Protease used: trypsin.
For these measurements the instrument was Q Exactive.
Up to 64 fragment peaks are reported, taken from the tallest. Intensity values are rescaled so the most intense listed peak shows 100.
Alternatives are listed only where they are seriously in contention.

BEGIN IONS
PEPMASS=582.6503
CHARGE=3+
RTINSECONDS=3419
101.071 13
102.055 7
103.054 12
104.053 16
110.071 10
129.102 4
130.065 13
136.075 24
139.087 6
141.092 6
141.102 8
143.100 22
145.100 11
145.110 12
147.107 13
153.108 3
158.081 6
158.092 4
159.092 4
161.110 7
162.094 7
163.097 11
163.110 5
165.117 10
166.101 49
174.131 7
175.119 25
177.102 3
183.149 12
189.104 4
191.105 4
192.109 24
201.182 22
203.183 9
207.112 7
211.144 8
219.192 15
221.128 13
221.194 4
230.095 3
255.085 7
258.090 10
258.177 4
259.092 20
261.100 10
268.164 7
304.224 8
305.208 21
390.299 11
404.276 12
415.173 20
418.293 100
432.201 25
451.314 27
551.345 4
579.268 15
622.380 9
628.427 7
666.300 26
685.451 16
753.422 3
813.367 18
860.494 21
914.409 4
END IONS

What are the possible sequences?
[iTRAQ8plex]-LPLGFTFSFPC[Carbamidomethyl]R - firm, 99%

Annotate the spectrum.
158.092 y1-NH3 | 175.119 y1 | 268.164 internal-PLG | 390.299 a1 | 415.173 y3-NH3 | 418.293 b1 | 432.201 y3 | 579.268 y4 | 628.427 b3 | 666.300 y5 | 685.451 b4 | 813.367 y6 | 914.409 y7

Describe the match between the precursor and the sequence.
Since the calculated m/z is 582.6499, the error works out to +0.8 ppm.

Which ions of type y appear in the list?
y1, y3, y4, y5, y6 and y7.